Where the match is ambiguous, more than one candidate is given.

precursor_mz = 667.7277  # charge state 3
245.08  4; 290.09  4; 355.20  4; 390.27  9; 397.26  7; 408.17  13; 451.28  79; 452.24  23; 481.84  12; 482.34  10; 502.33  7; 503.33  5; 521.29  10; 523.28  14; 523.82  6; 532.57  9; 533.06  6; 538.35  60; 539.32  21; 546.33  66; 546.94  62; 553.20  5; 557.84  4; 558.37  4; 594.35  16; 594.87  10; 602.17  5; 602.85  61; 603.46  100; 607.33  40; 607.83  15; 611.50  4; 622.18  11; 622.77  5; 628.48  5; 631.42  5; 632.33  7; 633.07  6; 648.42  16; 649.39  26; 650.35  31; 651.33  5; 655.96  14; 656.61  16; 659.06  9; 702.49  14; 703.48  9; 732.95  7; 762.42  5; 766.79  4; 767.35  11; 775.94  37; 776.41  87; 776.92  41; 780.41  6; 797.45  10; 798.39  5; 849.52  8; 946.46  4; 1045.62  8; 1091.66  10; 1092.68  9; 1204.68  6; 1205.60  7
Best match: [TMTpro]-IQGVFLELMQSK[TMTpro], probability 0.99
Monoisotopic mass: 2000.1626 Da | Precursor error: -0.6 ppm | Explained intensity: 51% | From protein: Iron-sulfur cluster assembly scaffold protein for SUF system, SufE2 (KY5_1841c, A0A291Q568) | Location: 82-93 | Observed mass: 2000.161 Da | Order taken from the database: I1-V4, M9-Q10
Matched peaks:
451.28 y1
538.35 y2
797.45 y4
650.35 y8^2
702.49 b4
849.52 b5
481.84 b6^2
1091.66 b7
1204.68 b8
602.85 b8^2
776.41 b11^2
521.29 y2-NH3
648.42 y3-H2O
649.39 y3-NH3
780.41 y4-NH3
390.27 a1
546.33 b2 or b7^2
594.35 b8-H2O^2 or b8-NH3^2
452.24 y1 isotope
539.32 y2 isotope
798.39 y4 isotope

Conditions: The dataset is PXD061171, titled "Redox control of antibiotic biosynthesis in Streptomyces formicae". The biological source of the sample is Streptomyces formicae. Conditions of this sample: material: whole-cell biomass; medium: SFM agar; time: 5 days growth. Digestion was done with trypsin. Acquired on Orbitrap Eclipse with CID. MS2 resolution: low (0.5 m/z tolerance).